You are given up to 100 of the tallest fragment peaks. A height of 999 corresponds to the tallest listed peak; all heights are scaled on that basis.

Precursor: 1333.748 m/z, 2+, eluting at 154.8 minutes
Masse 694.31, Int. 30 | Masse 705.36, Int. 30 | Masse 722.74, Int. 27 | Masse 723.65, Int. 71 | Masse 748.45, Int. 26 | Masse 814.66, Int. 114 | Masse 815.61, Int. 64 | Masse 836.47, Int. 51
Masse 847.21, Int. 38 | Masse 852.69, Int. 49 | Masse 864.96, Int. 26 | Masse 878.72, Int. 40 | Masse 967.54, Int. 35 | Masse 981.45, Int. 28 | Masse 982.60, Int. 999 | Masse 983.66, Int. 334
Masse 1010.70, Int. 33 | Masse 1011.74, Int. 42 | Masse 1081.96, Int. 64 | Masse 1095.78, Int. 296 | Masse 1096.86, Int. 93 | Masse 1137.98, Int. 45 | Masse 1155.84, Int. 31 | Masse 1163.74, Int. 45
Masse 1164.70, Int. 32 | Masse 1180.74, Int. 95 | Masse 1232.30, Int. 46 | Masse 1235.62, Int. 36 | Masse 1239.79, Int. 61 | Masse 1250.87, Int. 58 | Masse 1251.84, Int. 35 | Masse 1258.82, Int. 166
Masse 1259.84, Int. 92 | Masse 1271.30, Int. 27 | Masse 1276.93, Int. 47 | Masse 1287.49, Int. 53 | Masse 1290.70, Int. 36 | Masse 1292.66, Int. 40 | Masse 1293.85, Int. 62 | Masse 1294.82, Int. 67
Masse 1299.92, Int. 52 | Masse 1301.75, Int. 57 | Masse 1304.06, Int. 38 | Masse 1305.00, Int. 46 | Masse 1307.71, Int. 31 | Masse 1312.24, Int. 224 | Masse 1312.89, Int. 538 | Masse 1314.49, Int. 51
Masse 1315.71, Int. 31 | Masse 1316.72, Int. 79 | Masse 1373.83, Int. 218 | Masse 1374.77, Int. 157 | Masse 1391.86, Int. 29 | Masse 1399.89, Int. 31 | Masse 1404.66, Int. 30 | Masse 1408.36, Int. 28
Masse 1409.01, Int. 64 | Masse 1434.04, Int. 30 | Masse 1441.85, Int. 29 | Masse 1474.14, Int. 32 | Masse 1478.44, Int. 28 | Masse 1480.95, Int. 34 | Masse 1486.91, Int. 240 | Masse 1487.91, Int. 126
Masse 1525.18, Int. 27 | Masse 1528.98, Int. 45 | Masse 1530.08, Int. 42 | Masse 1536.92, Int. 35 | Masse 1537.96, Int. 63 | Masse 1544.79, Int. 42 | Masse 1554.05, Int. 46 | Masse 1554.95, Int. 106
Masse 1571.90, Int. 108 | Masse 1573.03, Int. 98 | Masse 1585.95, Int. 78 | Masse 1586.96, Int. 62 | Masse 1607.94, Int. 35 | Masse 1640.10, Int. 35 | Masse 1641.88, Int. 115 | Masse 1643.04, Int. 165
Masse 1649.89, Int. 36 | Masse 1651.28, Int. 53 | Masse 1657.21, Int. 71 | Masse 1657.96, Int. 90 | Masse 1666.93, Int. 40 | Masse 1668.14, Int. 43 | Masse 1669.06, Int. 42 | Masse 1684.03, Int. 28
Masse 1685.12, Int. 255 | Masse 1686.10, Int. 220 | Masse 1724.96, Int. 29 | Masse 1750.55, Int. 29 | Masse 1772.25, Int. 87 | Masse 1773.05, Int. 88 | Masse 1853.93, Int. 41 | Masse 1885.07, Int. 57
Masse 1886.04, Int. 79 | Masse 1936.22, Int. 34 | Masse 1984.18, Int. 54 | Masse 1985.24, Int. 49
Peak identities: 814.66: y8, 982.60: y10, 1095.78: y11, 1258.82: y12, 1373.83: y13, 1486.91: y14, 1585.95: y15, 1885.07: y18, 1984.18: y19, 1010.70: b9, 1180.74: b11, 1293.85: b12, 1409.01: b13, 1571.90: b14, 1685.12: b15, 1163.74: b11-NH3, 1391.86: b13-NH3, 1554.95: b14-NH3, 1666.93: b15-H2O, 815.61: y8 13C, 983.66: y10 13C, 1096.86: y11 13C, 1164.70: b11-NH3 13C, 1259.84: y12 13C, 1374.77: y13 13C, 1487.91: y14 13C, 1573.03: b14 13C, 1586.96: y15 13C, 1686.10: b15 13C, 1886.04: y18 13C, 1985.24: y19 13C
Shortlist: {"(+43.01)-NKGVQLVLDAVLDYLPAPTDVAAIK": 0.30}

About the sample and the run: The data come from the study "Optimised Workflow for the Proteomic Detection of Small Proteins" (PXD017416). Sample: Bacillus subtilis subsp. subtilis str. 168. The digesting enzyme was trypsin. Fragmentation: CID. Fragments were measured at unit resolution, so match them within 0.5 m/z.